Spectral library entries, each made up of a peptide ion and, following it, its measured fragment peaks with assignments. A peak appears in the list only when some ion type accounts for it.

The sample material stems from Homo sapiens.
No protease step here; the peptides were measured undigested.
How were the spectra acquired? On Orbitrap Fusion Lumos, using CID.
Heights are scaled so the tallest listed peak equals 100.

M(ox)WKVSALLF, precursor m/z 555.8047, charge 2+
166.086 5 y1
279.170 16 y2
416.723 19 b7^2
462.216 3 b3
464.259 4 b8-H2O^2
473.264 100 b8^2
523.804 4 p-CH4SO^2
719.353 3 b6
777.485 4 y7
832.437 59 b7
945.528 26 b8
Assignment confidence: 0.98

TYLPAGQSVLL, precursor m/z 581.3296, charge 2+
237.123 11 a2
245.185 10 y2
265.118 18 b2
378.202 48 b3
431.286 14 y4
546.291 9 b5
616.365 8 y6
731.372 22 b7
784.456 100 y8
917.466 23 b9
1030.560 9 b10
Assignment confidence: 0.99

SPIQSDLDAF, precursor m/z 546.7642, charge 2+
166.086 17 y1
237.123 7 y2
298.176 4 b3
334.139 5 y3-H2O
352.149 5 y3
426.235 10 b4
447.223 7 y4-H2O
513.266 6 b5
562.250 6 y5-H2O
628.293 6 b6
649.282 5 y6-H2O
741.376 21 b7
777.340 2 y7-H2O
856.404 19 b8
909.431 4 b9-H2O
927.441 100 b9
Assignment confidence: 0.99

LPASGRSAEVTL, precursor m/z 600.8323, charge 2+
211.144 4 b2
233.149 29 y2
332.218 5 y3
435.227 5 b9^2
475.757 5 b10-H2O^2
484.760 23 b10^2
526.279 53 b11-H2O^2
535.284 62 b11^2
544.290 74 y11^2
582.330 8 b6
740.405 6 b8
869.446 34 b9
919.482 16 y9
968.514 100 b10
990.518 28 y10
Assignment confidence: 0.99